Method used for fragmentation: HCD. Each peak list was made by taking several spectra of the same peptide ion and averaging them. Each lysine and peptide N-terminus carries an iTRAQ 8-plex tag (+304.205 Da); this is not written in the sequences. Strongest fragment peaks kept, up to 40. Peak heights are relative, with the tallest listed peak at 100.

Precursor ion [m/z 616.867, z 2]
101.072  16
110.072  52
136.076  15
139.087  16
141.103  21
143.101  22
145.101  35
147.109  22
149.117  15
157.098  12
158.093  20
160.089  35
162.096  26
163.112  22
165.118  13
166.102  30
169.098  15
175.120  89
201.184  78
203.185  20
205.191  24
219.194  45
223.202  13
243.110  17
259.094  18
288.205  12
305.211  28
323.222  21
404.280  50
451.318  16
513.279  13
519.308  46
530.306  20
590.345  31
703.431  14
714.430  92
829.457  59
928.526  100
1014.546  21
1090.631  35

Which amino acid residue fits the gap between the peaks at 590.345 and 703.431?
The gap comes to 113.086. The residue that fits is leucine or isoleucine (L/I), residue mass 113.084.

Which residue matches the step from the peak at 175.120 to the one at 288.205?
Gap 113.085: leucine or isoleucine (L/I), residue mass 113.084.

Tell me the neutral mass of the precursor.
Neutral mass = 2 × (m/z − 1.00728) = 1231.719 Da.

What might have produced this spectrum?
VDAINQLR, near certain

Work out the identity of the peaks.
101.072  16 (immonium Q)
110.072  52 (?)
136.076  15 (?)
139.087  16 (?)
141.103  21 (?)
143.101  22 (?)
145.101  35 (?)
147.109  22 (?)
149.117  15 (?)
157.098  12 (?)
158.093  20 (y1-NH3)
160.089  35 (?)
162.096  26 (?)
163.112  22 (?)
165.118  13 (?)
166.102  30 (?)
169.098  15 (?)
175.120  89 (y1)
201.184  78 (?)
203.185  20 (?)
205.191  24 (?)
219.194  45 (?)
223.202  13 (?)
243.110  17 (int NQ)
259.094  18 (?)
288.205  12 (y2)
305.211  28 (whole tag)
323.222  21 (?)
404.280  50 (b1)
451.318  16 (?)
513.279  13 (y4-NH3)
519.308  46 (b2)
530.306  20 (y4)
590.345  31 (b3)
703.431  14 (b4)
714.430  92 (y6)
829.457  59 (y7)
928.526  100 (?)
1014.546  21 (?)
1090.631  35 (?)

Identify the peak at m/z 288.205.
The peak at m/z 288.205 belongs to y2, i.e. the last 2 residues (LR), charge 1+.

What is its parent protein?
Aspartate ammonia-lyase (aspA, P0AC38), residues 164 to 171.

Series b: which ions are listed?
b1, b2, b3 and b4.

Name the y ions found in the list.
y1, y2, y4, y6 and y7.